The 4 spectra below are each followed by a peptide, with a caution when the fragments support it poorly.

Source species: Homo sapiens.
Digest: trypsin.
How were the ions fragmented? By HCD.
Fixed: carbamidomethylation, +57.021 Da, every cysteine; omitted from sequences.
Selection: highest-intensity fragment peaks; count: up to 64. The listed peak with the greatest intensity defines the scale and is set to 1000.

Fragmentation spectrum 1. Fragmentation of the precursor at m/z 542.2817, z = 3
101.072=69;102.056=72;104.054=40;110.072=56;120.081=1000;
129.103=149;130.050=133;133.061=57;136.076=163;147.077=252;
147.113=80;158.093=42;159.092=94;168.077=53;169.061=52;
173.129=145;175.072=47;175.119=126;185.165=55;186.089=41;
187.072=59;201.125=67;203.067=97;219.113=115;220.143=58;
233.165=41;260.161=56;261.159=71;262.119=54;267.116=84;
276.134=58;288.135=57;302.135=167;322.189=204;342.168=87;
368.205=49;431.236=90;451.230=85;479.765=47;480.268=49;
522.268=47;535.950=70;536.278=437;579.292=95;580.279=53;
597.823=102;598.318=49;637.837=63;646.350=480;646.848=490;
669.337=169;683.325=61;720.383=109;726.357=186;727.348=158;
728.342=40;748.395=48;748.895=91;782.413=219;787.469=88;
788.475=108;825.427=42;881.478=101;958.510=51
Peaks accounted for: y1 +R = 175.119; y2 +F = 322.189; y3 +E = 451.230; y4 +Q = 579.292; y5 +F = 726.357; y6 +V = 825.427; y9++ +NRV = 597.823; y10++ +P = 646.350; y10+++ = 431.236; y12++ +GF = 748.395; b2 +Q(+0.98)G = 187.072; y1-NH3 = 158.093; y10-NH3++ = 637.837; b2-H2O = 169.061; b6-H2O = 683.325; b6-H2O++ = 342.168; a1 = 102.056; precursor-H2O+++ = 536.278; internal FQ = 276.134; internal PNR = 368.205; Imm-Q = 101.072; Imm-F = 120.081; y10++ 13C = 646.848
Putative IDs:
* Q(+0.98)GFPNRVVFQEFR: moderate
* QGFPN(+0.98)RVVFQEFR: very low
Same sequence; the site is what is uncertain.
Source protein: Myosin-9 (MYH9, P35579)

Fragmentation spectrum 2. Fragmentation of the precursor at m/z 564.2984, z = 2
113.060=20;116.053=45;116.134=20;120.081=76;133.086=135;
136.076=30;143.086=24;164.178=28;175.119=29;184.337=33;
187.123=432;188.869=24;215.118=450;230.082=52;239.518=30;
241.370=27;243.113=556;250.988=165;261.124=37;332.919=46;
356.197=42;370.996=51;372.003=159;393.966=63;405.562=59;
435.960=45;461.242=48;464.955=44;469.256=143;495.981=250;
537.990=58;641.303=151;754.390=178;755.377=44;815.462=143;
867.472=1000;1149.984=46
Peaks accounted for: y1 +R = 175.119; y3 +FF = 469.256; y5 +GD = 641.303; y6 +L = 754.390; y7 +L = 867.472; b2 +(+42.01)-FA = 261.124; y8-NH3++ = 461.242; b2-H2O = 243.113; b3-H2O = 356.197; Imm-F = 120.081
Putative IDs:
* (+42.01)-FALLGDFFR: very high
Modified residues: acetylation on the N-terminus | Chemical formula: C56H78N12O13 | Source protein: Cathelicidin antimicrobial peptide (CAMP, P49913)

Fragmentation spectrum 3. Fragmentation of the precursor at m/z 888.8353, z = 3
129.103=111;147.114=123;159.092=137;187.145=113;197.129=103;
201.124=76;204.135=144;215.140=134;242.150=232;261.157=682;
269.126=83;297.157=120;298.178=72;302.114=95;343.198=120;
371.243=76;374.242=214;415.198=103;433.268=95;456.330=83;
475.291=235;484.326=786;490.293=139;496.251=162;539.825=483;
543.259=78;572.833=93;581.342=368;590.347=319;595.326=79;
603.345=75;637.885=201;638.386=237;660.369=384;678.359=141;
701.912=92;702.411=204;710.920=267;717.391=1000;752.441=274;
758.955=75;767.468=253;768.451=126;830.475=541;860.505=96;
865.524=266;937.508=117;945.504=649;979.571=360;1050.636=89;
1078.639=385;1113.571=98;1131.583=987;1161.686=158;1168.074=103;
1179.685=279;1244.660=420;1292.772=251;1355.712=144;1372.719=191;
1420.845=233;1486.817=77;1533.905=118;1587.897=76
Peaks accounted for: y1 +K = 147.114; y2 +G = 204.135; y3 +G = 261.157; y4 +I = 374.242; y5 +T = 475.291; y6 +Q = 603.345; y7 +G = 660.369; y8 +G = 717.391; y9 +I = 830.475; y10 +D = 945.504; y11 +W = 1131.583; y12 +I = 1244.660; y13 +Q = 1372.719; b3 +RIT = 371.243; b4 +L = 484.326; b7 +PGN = 752.441; b8 +L = 865.524; b8++ = 433.268; b9 +N = 979.571; b9++ = 490.293; b10 +V = 1078.639; b10++ = 539.825; b11 +T = 1179.685; b11++ = 590.347; b12 +L = 1292.772; b13 +Q = 1420.845; b13++ = 710.920; b14 +I = 1533.905; b14++ = 767.468; b15++ +W = 860.505; y1-H2O = 129.103; y11-H2O = 1113.571; y13-NH3 = 1355.712; y13-NH3++ = 678.359; b11-H2O = 1161.686; b11-H2O++ = 581.342; b12-H2O++ = 637.885; b13-H2O++ = 701.912; b13-NH3++ = 702.411; b14-NH3++ = 758.955; a4 = 456.330; internal IT-CO = 187.145; internal IT-H2O = 197.129; internal VT = 201.124; internal IT = 215.140; internal LQ = 242.150; internal PGN = 269.126; internal WD = 302.114; internal TLQ = 343.198; internal IWD = 415.198; internal PGNLN = 496.251; internal QIWD = 543.259; internal PGNLNV = 595.326; Imm-W = 159.092; b12-H2O++ 13C = 638.386
Putative IDs:
* RITLPGNLNVTLQIWDIGGQTIGGK: very high
Modified residues: none | Chemical formula: C119H198N34O35 | Source protein: Ras-related protein Rab-28 (RAB28, P51157)

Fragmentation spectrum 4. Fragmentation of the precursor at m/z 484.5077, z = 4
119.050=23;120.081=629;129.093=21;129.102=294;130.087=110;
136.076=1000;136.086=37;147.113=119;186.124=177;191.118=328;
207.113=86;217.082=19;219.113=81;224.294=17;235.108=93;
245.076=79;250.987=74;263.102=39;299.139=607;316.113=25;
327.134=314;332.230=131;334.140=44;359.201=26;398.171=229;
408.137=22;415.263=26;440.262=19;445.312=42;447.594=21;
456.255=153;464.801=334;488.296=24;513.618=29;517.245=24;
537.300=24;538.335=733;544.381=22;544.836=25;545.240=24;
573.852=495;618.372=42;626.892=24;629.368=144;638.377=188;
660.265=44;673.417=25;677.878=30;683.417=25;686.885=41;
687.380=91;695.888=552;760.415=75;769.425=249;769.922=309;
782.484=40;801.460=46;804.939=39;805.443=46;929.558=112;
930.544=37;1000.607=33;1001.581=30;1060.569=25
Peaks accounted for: y1 +K = 147.113; y3 +GK = 332.230; y4 +L = 445.312; y5 +V = 544.381; y6 +E = 673.417; y7++ +R = 415.263; y8++ +V = 464.801; y9++ +F = 538.335; y10++ +A = 573.852; y11++ +E = 638.377; y12++ +D = 695.888; y13++ +F = 769.425; y14++ +A = 804.939; b2 +YY = 327.134; b3 +A = 398.171; b4 +F = 545.240; b5 +D = 660.265; y1-H2O = 129.102; y1-NH3 = 130.087; y11-H2O++ = 629.368; y12-H2O++ = 686.885; y12-NH3++ = 687.380; y13-H2O++ = 760.415; a2 = 299.139; a4 = 517.245; internal GK = 186.124; internal AF-CO = 191.118; internal YA-CO = 207.113; internal DE-CO = 217.082; internal AF = 219.113; internal YA = 235.108; internal DE = 245.076; internal FD = 263.102; internal DEA = 316.113; internal AFD = 334.140; Imm-F = 120.081; Imm-Y = 136.076; y13++ 13C = 769.922; y14++ 13C = 805.443
Putative IDs:
* YYAFDEAFVREVLGKK: very high
Modified residues: none | Chemical formula: C92H135N21O25 | Source protein: Acidic fibroblast growth factor intracellular-binding protein (FIBP, O43427)